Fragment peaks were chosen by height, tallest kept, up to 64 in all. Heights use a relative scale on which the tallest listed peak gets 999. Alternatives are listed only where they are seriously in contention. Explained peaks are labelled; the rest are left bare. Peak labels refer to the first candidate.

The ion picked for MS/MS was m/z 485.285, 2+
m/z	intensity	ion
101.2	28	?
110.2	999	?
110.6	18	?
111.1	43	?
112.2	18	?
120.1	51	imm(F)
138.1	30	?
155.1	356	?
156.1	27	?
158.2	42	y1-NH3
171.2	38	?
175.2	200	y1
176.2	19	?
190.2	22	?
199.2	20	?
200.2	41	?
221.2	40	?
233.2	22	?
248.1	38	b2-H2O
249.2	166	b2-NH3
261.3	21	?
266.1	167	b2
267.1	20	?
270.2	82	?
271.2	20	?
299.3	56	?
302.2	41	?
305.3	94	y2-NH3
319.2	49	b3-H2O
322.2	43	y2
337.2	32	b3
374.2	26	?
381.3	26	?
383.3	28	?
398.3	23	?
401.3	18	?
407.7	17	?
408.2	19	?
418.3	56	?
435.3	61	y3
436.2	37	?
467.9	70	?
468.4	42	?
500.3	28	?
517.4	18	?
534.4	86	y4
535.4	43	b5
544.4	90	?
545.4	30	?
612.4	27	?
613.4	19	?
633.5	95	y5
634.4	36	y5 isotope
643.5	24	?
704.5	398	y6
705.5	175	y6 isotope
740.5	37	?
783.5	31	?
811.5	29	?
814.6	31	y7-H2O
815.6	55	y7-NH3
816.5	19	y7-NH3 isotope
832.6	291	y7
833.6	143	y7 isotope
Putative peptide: HQAVVLFR, confident, 99%
Modified residues: none
Molecular formula: C45H72N14O10
Calculated monoisotopic mass: 968.5556 Da
Matched intensity: 47%
Bond coverage: 7 of 7
Source protein: Hexamerin 70b (Hex70b, Q6J4Q1)
Location: 104-111
Neutral mass: 968.555 Da

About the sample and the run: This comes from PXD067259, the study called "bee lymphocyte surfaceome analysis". The biological source of the sample is Apis mellifera. Conditions of this sample: material: hemocytes; extract: cell-surface tryptic shaving peptides. Proteolysis: trypsin. These are HCD spectra acquired on Orbitrap Exploris 240. Fragment masses are of low resolution, good to about 0.5 m/z.